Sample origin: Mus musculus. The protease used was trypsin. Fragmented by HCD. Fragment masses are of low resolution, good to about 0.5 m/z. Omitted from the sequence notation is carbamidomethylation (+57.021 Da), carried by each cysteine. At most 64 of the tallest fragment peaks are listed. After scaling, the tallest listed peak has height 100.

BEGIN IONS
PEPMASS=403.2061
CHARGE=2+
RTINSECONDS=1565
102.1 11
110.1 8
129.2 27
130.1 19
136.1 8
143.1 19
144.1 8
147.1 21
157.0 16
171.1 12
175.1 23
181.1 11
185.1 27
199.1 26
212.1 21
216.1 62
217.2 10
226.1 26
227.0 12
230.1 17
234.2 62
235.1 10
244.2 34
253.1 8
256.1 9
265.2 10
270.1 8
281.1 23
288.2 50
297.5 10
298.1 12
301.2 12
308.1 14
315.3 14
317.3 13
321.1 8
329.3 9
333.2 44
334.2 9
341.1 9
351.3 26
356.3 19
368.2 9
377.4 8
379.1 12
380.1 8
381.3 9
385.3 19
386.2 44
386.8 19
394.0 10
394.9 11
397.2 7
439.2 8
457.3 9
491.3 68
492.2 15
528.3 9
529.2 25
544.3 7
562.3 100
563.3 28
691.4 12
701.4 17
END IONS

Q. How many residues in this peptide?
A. Length: 8 residues.

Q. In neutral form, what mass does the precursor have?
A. 804.398 Da, found by subtracting 1.00728 from the m/z and multiplying the difference by 2.

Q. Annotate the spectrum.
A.
147.1: y(1)
234.2: y(2)
333.2: y(3)
491.3: y(5)
562.3: y(6)
691.4: y(7)
244.2: b(2)
226.1: b(2)-H2O
298.1: b(3)-NH3
216.1: a(2)
315.3: b(3) or y(3)-H2O
492.2: y(5) 13C
563.3: y(6) 13C

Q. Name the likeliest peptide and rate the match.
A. NEASAVSK - 99%

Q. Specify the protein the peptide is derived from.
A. Transcriptional regulator ATRX (Atrx, Q61687), residues 1711 to 1718.

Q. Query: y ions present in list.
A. y1, y2, y3, y5, y6 and y7.

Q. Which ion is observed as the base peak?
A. m/z 562.3 is labelled y(6), which refers to the last 6 residues (ASAVSK), charge 1+.

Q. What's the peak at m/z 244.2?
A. m/z 244.2 is labelled b(2), which refers to the first 2 residues (NE), charge 1+.